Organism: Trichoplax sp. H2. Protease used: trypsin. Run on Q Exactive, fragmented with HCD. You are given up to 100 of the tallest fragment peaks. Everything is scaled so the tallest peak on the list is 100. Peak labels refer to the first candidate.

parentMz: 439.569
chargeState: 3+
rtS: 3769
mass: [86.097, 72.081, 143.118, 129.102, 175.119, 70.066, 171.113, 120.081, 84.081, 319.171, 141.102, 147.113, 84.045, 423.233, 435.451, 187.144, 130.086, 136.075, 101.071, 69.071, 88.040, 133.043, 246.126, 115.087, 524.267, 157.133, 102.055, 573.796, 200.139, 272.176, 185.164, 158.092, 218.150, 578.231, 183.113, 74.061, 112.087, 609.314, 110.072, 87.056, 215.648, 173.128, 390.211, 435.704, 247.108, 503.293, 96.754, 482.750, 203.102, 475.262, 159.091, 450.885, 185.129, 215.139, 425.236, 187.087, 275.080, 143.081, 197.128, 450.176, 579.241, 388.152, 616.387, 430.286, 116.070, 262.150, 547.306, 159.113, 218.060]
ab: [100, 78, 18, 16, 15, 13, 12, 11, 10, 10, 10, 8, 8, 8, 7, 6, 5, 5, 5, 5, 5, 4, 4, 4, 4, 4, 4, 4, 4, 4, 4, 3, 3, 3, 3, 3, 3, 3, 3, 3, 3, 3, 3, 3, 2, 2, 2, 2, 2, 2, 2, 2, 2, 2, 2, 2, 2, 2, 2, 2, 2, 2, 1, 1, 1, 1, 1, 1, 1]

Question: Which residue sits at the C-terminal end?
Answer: It is arginine (R).

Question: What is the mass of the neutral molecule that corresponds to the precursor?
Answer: The m/z less the proton mass (1.00728), all multiplied by 3, is 1315.685 Da.

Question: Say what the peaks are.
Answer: y1 (175.119), y3 (430.286), y3^2 (215.648), y7^2 (423.233), y9^2 (524.267), y10^2 (573.796), y11^2 (609.314), b2 (171.113), y1-NH3 (158.092), a2 (143.118), imm(V) (72.081), imm(N) (87.056), imm(D) (88.040), imm(R-NH3) (112.087)

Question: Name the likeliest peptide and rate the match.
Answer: VAVSDVNSDVRR 0.99